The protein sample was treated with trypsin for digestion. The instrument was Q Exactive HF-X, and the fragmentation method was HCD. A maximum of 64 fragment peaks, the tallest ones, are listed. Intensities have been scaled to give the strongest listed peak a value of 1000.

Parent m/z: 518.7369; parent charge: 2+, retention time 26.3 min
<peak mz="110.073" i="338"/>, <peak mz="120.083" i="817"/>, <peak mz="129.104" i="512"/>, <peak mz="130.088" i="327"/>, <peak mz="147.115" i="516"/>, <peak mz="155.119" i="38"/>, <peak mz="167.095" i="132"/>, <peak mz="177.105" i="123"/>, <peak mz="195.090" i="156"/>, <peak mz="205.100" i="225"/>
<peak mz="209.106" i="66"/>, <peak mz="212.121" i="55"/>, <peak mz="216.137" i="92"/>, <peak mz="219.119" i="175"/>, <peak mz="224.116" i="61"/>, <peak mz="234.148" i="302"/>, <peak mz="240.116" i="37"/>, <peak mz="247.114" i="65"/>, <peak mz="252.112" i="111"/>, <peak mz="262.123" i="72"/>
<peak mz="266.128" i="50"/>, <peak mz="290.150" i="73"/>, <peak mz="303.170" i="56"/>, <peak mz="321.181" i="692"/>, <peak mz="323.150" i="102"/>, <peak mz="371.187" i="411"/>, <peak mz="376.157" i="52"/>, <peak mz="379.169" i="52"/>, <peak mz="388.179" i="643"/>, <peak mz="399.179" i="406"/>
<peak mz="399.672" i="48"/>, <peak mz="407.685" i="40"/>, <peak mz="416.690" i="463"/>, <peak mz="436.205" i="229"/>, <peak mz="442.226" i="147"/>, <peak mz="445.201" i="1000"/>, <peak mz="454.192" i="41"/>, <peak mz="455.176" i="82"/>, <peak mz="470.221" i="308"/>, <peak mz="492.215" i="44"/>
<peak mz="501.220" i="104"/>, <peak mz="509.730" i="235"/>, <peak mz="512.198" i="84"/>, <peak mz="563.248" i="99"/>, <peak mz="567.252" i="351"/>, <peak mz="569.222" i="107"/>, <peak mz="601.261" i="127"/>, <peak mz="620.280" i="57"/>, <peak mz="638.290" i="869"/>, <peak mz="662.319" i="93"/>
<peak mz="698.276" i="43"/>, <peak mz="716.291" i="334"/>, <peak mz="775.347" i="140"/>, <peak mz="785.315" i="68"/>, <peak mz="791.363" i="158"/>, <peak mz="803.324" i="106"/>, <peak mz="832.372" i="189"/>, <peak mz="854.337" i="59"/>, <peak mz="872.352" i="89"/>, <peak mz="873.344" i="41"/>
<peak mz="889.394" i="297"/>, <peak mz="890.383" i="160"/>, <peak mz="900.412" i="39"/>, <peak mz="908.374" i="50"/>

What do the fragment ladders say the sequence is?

For precursor m/z 518.7369 and charge 2+: neutral mass 1035.459 Da.

For the y series, read from the C-terminus and start from water plus a proton (19.018):
y1 147.115: +128.097 = K
y2 234.148: +87.033 = S
y3 321.181: +87.033 = S
y4 436.205: +115.024 = D
y5 567.252: +131.047 = M
y6 638.290: +71.038 = A
y7 775.347: +137.057 = H
y8 832.372: +57.025 = G
y9 889.394: +57.022 = G
Step from the final y ion to the whole peptide (MH+): 147.07 = F

From a start of one proton (1.007), the b ions read from the N-terminal end:
b2 205.100: +204.093 = maybe F + G; order not shown
b3 262.123: +57.023 = G
b4 399.179: +137.056 = H
b5 470.221: +71.042 = A
b6 601.261: +131.040 = M
b7 716.291: +115.030 = D
b8 803.324: +87.033 = S
Subtracting water and the last b ion from MH+: 215.13 = maybe K + S; order not shown

The match is FGGHAMDSSK (calculated mass 1035.444 Da).

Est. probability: 0.99
Peak identities:
* 445.201 = y9++
* 638.290 = y6
* 120.083 = imm. F
* 321.181 = y3
* 388.179 = y7++
* 147.115 = y1
* 129.104 = y1-H2O
* 416.690 = y8++
* 371.187 = a4
* 399.179 = b4
* 567.252 = y5
* 110.073 = imm. H
* 716.291 = b7
* 130.088 = y1-NH3
* 470.221 = b5
* 234.148 = y2
* 889.394 = y9
* 509.730 = precursor-H2O++
* 436.205 = y4
* 205.100 = b2
* 832.372 = y8
* 195.090 = int GH
* 442.226 = a5
* 775.347 = y7
* 167.095 = int GH-CO
* 601.261 = b6
* 177.105 = a2
* 252.112 = int GGH
* 803.324 = b8
* 323.150 = int GGHA
* 216.137 = y2-H2O
* 872.352 = b9-H2O
* 455.176 = int HAMD
* 262.123 = b3
* 785.315 = b8-H2O
* 209.106 = int HA
* 620.280 = y6-H2O
* 303.170 = y3-H2O
* 379.169 = y7-H2O++
* 266.128 = int GHA
* 698.276 = b7-H2O
* 407.685 = y8-H2O++